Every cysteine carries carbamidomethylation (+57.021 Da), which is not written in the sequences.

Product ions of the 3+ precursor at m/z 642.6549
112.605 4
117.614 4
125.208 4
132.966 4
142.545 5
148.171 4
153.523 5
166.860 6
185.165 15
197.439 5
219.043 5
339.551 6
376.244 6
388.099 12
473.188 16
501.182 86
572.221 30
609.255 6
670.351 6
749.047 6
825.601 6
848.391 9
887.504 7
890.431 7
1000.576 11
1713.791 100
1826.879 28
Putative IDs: not identified

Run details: Sample organism: Mus musculus. Experimental condition: material: CD4+ effector T cells; extract: Strep-Tactin affinity purification of PD-1 complexes. Protein digestion was performed with trypsin. MS instrument: Orbitrap Fusion Lumos. Processing: isotope clusters collapsed and converted to charge 1; other peaks left as measured.